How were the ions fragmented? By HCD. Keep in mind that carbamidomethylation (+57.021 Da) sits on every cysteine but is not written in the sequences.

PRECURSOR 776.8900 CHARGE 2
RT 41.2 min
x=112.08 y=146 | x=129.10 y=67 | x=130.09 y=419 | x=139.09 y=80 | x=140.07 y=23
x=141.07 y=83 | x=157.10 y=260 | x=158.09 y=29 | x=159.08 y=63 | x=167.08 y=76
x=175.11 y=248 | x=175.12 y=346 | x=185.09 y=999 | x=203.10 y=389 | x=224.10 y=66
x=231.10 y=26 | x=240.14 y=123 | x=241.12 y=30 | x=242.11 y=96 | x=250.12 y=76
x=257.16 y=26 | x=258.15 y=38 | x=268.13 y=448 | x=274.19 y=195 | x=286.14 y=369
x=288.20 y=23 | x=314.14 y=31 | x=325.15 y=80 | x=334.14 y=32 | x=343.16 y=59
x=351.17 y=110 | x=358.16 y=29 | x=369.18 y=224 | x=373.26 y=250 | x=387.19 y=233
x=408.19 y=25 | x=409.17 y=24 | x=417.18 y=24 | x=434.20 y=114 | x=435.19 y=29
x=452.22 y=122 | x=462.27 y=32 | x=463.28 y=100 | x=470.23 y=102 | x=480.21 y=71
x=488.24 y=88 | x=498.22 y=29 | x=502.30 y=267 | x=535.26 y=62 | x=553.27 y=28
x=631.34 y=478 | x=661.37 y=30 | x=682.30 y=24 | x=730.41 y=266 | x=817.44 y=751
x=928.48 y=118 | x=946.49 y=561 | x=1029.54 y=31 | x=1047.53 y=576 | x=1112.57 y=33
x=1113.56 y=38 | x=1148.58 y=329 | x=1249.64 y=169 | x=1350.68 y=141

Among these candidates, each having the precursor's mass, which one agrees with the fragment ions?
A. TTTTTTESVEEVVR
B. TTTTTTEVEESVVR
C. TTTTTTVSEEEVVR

Answer: A
Matched b and y fragment ions: 13 for A, 10 for B and 11 for C.

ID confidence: almost certain
Assigned peaks: {"185.09": "b(2)-H2O", "817.44": "y(7)", "1047.53": "y(9)", "946.49": "y(8)", "631.34": "y(5)", "203.10": "b(2)", "286.14": "b(3)-H2O", "175.12": "y(1)", "1148.58": "y(10)", "502.30": "y(4)", "730.41": "y(6)", "373.26": "y(3)", "175.11": "a(2)", "387.19": "b(4)-H2O", "274.19": "y(2)", "1249.64": "y(11)", "1350.68": "y(12)", "928.48": "y(8)-H2O", "488.24": "b(5)-H2O", "1029.54": "y(9)-H2O", "158.09": "y(1)-NH3", "358.16": "internal VEE", "231.10": "internal TE", "257.16": "y(2)-NH3"}